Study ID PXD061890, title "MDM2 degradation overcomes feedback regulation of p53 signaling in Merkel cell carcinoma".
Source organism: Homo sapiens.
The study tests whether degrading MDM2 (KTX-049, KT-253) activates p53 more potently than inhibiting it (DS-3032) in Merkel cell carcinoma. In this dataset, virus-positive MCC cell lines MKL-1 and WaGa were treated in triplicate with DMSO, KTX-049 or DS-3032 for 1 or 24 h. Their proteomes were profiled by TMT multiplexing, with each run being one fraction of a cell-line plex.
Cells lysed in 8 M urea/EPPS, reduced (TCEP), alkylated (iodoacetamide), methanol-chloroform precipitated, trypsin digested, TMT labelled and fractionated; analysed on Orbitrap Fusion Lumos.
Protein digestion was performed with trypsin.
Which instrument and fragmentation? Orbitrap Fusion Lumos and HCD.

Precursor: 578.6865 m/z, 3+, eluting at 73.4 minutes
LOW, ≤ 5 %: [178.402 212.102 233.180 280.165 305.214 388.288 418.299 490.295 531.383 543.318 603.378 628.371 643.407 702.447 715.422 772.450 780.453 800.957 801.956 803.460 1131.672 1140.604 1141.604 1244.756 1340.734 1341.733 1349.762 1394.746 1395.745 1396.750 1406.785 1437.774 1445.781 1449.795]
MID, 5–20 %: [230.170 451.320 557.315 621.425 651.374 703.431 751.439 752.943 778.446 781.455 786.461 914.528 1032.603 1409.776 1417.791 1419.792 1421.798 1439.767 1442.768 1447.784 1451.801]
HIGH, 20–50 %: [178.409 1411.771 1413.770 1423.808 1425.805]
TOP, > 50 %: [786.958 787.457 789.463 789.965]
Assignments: y1 at 451.320 | y3 at 621.425 | y4 at 772.450 | y6 at 1032.603 | y7 at 1131.672 | y8 at 1244.756 | b2 at 490.295 | b3 at 603.378 | b4 at 702.447 | tag ion at 305.214
Assignment: [+304.2071]-GQLVFLEGLK[+304.2071] plus a sodium ion in place of a proton (+21.982 Da), site not determined, 0.40
Observed mass: 1733.038 Da